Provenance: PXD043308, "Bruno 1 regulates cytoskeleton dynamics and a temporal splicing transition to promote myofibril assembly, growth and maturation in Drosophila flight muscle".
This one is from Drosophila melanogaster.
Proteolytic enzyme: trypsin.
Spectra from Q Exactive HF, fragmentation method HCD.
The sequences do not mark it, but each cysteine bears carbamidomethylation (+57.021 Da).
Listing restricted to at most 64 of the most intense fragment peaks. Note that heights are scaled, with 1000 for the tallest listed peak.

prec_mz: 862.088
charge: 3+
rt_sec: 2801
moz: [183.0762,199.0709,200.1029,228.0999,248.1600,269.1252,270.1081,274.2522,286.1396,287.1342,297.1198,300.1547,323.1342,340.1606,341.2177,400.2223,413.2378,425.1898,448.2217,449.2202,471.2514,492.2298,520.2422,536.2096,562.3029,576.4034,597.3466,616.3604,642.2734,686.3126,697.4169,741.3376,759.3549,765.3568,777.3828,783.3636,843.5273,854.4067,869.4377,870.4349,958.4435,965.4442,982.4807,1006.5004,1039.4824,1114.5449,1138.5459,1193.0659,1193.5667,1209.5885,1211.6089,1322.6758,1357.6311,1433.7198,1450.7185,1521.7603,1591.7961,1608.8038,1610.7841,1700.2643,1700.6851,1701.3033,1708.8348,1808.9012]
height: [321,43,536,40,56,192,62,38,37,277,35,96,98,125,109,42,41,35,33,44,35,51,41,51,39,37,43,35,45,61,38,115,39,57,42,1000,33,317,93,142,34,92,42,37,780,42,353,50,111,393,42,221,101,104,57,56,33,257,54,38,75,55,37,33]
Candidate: AQSASETTTVSAQLAVGQAPGHDETK
Conf.: 0.99
Modifications: none; Monoisotopic mass: 2583.2413 Da; Backbone bonds with an ion: 15 of 25; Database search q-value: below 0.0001; From protein: Protein Obscurin (Obsc, A8DYP0)
Assigned peaks: [(183.0762, "b_2-NH3"), (200.1029, "b_2"), (248.1600, "y_2"), (269.1252, "b_3-H2O"), (270.1081, "b_3-NH3"), (287.1342, "b_3"), (340.1606, "b_4-H2O"), (341.2177, "int(LAVG)"), (492.2298, "y_4"), (520.2422, "y_10++"), (536.2096, "int(PGHDE)"), (686.3126, "y_6"), (765.3568, "y_7-H2O"), (783.3636, "y_7"), (854.4067, "y_8"), (958.4435, "b_10-H2O"), (965.4442, "y_9-NH3"), (1039.4824, "y_10"), (1138.5459, "y_11"), (1193.0659, "y_24++"), (1193.5667, "y_24++ M+1"), (1209.5885, "y_12"), (1322.6758, "y_13"), (1433.7198, "y_14-NH3"), (1450.7185, "y_14"), (1521.7603, "y_15"), (1591.7961, "y_16-NH3"), (1608.8038, "y_16"), (1808.9012, "y_18")]